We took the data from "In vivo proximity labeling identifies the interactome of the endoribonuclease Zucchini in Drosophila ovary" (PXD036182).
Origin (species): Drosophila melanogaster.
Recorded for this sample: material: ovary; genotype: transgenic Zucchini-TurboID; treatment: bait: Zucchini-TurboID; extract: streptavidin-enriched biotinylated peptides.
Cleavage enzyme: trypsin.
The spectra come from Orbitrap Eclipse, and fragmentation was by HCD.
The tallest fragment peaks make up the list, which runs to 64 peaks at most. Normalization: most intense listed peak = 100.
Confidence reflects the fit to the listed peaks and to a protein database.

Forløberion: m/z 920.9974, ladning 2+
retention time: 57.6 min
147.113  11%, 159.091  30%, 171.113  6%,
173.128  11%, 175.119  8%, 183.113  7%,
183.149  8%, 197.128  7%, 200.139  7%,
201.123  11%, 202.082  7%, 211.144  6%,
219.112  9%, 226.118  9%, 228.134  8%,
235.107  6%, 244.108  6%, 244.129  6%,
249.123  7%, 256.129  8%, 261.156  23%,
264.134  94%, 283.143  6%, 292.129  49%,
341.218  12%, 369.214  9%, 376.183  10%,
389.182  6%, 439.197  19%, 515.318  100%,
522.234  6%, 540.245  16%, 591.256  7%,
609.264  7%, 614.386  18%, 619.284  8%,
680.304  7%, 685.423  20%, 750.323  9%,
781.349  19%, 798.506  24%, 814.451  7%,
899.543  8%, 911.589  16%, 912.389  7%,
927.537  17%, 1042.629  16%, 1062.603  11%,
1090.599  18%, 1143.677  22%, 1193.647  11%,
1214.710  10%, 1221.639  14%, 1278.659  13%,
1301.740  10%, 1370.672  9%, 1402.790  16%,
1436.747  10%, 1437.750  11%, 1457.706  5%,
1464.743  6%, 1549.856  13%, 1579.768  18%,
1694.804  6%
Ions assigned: y1 at 147.113; AV internal at 171.113; VP internal at 197.128; FT internal at 249.123; PTG internal at 256.129; a2 at 264.134; b2 at 292.129; AVPT internal at 369.214; b3 at 439.197; y5 at 515.318; b4-H2O at 522.234; b4 at 540.245; b5-H2O at 609.264; y6 at 614.386; b6-H2O at 680.304; y7 at 685.423; b7-H2O at 781.349; y8 at 798.506; y9 at 911.589; b8-H2O at 912.389; y10 at 1042.629; y11 at 1143.677; y12 at 1214.710; y13 at 1301.740; y14 at 1402.790; y15 at 1549.856
Potential peptides:
- [Carbamidomethyl]-AYFTSATMIIAVPTGIK [likely]